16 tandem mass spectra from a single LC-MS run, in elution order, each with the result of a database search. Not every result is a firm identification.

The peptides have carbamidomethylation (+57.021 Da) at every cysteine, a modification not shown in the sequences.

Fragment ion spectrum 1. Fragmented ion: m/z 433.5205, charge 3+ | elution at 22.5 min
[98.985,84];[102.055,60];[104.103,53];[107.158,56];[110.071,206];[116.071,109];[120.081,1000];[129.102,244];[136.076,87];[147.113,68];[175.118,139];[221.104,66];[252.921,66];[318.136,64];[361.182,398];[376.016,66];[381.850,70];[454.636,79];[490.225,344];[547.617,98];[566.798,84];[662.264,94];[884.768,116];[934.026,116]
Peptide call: TEHM[Oxidation]FFEGER [very likely, 90%]
Ion assignments:
ion	m/z
y1	175.118
y3	361.182
y4	490.225
b5	662.264
immonium E	102.055
immonium H	110.071
immonium F	120.081

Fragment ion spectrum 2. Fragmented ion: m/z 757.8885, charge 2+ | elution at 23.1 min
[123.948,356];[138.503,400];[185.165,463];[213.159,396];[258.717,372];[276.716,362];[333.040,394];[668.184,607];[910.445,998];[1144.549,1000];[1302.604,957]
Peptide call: VIASYAGENHNLAR [toss-up, 60%]
Ion assignments:
ion	m/z
y8	910.445
y10	1144.549
y12	1302.604
b2	213.159
a2	185.165

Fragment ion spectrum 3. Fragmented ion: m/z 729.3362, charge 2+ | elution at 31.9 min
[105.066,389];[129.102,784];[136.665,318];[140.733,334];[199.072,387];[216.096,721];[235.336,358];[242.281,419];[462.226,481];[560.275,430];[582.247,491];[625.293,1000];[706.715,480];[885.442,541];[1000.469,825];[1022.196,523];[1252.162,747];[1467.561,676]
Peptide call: SQNQDFLYNSNK [very likely, 90%]
Ion assignments:
ion	m/z
y4	462.226
y5	625.293
y7	885.442
y8	1000.469
b2	216.096
y1-H2O	129.102
b2-NH3	199.072

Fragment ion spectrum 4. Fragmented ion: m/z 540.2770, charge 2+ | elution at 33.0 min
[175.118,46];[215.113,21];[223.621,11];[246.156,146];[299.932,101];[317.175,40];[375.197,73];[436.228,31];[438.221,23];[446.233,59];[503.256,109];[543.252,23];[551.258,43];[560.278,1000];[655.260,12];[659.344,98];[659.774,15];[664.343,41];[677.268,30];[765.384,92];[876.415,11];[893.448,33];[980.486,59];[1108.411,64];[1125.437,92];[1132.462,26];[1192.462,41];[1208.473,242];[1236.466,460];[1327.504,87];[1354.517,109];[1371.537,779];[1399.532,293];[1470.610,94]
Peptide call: VSQTLDFNR [very likely, 90%]
Ion assignments:
ion	m/z
y1	175.118
y3	436.228
y4	551.258
y5	664.343
y6	765.384
y7	893.448
y8	980.486
y7-NH3	876.415
y7-H2O 2+	438.221

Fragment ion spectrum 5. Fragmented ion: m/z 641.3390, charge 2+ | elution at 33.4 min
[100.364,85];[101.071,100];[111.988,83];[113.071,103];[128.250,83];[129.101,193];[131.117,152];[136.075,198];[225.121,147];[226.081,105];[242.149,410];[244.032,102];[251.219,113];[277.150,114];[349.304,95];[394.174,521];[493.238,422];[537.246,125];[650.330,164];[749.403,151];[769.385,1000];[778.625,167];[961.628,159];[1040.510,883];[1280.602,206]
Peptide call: IQYQVIESSSK [very likely, 90%]
Ion assignments:
ion	m/z
y5	537.246
y6	650.330
y7	749.403
y9	1040.510
b2	242.149
y1-H2O	129.101
b2-NH3	225.121
immonium Q	101.071
immonium Y	136.075

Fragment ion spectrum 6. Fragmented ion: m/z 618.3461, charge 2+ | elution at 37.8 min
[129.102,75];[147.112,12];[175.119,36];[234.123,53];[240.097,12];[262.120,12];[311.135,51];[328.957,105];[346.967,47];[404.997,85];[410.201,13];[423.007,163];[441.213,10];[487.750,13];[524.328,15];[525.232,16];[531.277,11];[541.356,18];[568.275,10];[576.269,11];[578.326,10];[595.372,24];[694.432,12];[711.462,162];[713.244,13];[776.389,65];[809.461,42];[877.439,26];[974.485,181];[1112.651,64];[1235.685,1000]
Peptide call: [Gln->pyro-Glu]-QQAVDVAPIRR [near certain, 99%]
Ion assignments:
ion	m/z
y1	175.119
y4	541.356
y6	711.462
b2	240.097
b3	311.135
b4	410.201
b5	525.232
y4-NH3	524.328
y5-NH3	595.372
y6-NH3	694.432
y7-NH3	809.461
prec	1235.685

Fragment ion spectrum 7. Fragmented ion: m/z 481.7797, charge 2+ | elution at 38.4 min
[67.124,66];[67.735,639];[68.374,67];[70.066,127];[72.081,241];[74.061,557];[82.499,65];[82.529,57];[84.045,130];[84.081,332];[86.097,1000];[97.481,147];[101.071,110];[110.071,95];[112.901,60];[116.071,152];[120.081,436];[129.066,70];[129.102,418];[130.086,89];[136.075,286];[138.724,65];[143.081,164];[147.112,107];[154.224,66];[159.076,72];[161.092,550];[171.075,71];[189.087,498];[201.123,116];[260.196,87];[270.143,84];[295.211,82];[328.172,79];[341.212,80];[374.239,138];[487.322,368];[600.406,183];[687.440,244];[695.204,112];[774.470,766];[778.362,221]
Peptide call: TSSSLLNLK [near certain, 99%]
Ion assignments:
ion	m/z
y1	147.112
y2	260.196
y3	374.239
y4	487.322
y5	600.406
y6	687.440
y7	774.470
b2	189.087
y1-H2O	129.102
y1-NH3	130.086
b2-H2O	171.075
a1	74.061
a2	161.092
SL internal	201.123
immonium K-NH3	84.081
immonium L/I	86.097

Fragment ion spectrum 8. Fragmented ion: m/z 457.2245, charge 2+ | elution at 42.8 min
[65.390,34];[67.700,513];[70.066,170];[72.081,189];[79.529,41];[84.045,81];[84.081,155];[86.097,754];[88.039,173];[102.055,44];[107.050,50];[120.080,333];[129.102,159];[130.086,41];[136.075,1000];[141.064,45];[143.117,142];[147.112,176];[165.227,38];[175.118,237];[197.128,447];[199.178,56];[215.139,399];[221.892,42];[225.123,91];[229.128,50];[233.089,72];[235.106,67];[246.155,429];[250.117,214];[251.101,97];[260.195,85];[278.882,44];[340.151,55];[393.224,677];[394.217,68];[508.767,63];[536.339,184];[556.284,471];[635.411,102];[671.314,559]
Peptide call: ELDYFAR [near certain, 98%]
Ion assignments:
ion	m/z
y1	175.118
y2	246.155
y3	393.224
y4	556.284
y5	671.314
y2-NH3	229.128
b2-H2O	225.123
b3-H2O	340.151
a1	102.055
a2	215.139
immonium E-H2O	84.045
immonium L/I	86.097
immonium D	88.039
immonium F	120.080
immonium Y	136.075

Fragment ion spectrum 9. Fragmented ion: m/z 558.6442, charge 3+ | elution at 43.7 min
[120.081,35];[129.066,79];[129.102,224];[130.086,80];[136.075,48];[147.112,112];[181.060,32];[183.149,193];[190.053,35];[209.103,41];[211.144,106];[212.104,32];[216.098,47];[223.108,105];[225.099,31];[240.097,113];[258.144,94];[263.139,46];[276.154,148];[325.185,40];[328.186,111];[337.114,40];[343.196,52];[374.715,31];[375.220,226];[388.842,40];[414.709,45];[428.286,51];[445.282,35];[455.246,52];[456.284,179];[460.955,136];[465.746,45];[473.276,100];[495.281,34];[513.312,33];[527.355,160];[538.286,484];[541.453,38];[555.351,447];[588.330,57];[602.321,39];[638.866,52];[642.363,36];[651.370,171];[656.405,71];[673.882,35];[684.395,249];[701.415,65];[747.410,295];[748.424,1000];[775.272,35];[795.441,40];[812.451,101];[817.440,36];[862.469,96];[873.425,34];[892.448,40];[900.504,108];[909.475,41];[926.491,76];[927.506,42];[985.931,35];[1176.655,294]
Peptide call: KVDLVEQNPIYVEK [near certain, 99%]
Ion assignments:
ion	m/z
y1	147.112
y2	276.154
y3	375.220
y4	538.286
y5	651.370
y6	748.424
y6 2+	374.715
y7	862.469
b3	343.196
b4	456.284
b5	555.351
b6	684.395
b7	812.451
b8	926.491
y1-H2O	129.102
y1-NH3	130.086
y2-H2O	258.144
b2-NH3	211.144
b3-H2O	325.185
b8-NH3	909.475
a4	428.286
a5	527.355
NP internal	212.104
YV internal	263.139
VDL internal	328.186
PIYV internal	473.276
PIYVE internal	602.321
immonium Y	136.075

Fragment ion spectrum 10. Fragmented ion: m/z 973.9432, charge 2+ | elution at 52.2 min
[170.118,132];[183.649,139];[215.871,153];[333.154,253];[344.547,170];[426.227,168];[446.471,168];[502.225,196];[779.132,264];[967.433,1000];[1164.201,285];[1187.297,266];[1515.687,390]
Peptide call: QGFVSTSCLPYSGTEDAK [toss-up, 60%]
Ion assignments:
ion	m/z
y9	967.433
y14	1515.687
b3	333.154
b5-NH3	502.225

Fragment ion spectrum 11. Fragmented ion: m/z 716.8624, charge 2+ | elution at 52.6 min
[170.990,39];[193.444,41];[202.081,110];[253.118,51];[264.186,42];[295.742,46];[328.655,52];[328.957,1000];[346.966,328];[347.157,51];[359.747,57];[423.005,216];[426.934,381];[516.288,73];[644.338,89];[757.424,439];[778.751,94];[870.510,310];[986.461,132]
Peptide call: GNEDFILQNNIR [very likely, 90%]
Ion assignments:
ion	m/z
y4	516.288
y5	644.338
y6	757.424
y7	870.510

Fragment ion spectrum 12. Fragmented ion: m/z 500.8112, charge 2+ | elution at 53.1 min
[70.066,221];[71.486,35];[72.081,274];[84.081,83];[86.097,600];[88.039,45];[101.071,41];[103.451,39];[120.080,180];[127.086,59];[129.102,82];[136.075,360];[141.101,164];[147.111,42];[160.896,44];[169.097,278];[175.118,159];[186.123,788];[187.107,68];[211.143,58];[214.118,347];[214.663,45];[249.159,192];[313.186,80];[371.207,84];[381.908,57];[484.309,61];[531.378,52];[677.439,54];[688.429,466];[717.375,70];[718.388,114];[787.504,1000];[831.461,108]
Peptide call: NVVSSIILR [likely, 80%]
Ion assignments:
ion	m/z
y1	175.118
y6	688.429
y7	787.504
b2	214.118
b3	313.186
a2	186.123
VS-H2O internal	169.097
VS internal	187.107
immonium V	72.081
immonium L/I	86.097

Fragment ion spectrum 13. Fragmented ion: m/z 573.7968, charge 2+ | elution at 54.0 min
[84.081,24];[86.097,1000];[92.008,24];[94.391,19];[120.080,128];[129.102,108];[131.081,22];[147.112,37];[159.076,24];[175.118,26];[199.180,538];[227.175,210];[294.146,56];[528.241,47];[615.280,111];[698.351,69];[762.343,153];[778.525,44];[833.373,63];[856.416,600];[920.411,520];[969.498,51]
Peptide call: ILSAFSSFM[Oxidation]K [near certain, 99%]
Ion assignments:
ion	m/z
y1	147.112
y2	294.146
y4	528.241
y5	615.280
y6	762.343
y7	833.373
y8	920.411
b2	227.175
y1-H2O	129.102
y8-CH4SO	856.416
y9-CH4SO	969.498
a2	199.180
SA-CO internal	131.081
SA internal	159.076
immonium K-NH3	84.081
immonium L/I	86.097
immonium F	120.080

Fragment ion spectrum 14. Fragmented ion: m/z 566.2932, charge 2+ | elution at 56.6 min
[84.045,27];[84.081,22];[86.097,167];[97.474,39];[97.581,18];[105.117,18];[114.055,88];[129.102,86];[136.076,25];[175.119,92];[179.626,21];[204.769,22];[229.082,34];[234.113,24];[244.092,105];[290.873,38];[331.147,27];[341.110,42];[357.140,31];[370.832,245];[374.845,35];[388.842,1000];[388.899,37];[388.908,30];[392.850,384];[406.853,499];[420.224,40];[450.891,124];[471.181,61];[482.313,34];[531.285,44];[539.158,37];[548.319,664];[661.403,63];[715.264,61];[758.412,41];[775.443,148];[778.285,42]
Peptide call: [Acetyl]-ADQNIPIYR [near certain, 99%]
Ion assignments:
ion	m/z
y1	175.119
y4	548.319
y5	661.403
y6	775.443
b1	114.055
b2	229.082
b3	357.140
b4	471.181
y6-NH3	758.412
immonium Q-NH3	84.045
immonium L/I	86.097
immonium Y	136.076

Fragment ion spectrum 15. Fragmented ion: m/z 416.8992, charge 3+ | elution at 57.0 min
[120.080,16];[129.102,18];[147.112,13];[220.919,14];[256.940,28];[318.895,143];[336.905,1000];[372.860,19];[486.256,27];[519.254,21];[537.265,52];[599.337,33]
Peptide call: KLEDLIENFK [very likely, 90%]
Ion assignments:
ion	m/z
y1	147.112
y4	537.265
b4	486.256
b5	599.337
y1-H2O	129.102
y4-H2O	519.254
immonium F	120.080

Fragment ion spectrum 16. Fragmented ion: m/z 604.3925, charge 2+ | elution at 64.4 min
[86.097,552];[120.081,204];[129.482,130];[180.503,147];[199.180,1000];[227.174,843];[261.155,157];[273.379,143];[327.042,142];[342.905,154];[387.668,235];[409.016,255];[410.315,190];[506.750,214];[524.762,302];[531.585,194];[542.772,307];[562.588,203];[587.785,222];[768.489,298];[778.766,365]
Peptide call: LLVNPNIIIAK [toss-up, 60%]
Ion assignments:
ion	m/z
y7	768.489
b2	227.174
a2	199.180
immonium L/I	86.097

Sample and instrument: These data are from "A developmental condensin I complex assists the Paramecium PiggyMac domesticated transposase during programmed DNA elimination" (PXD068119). Species: Paramecium tetraurelia. Proximity-labelled proteins separated in gel; plugs destained, reduced (DTT), alkylated (IAA), trypsin digested, ZipTip desalted; nano-LC C18 98-min gradient on Q Exactive Plus, positive mode, Top20 HCD DDA. Digestion protease: trypsin.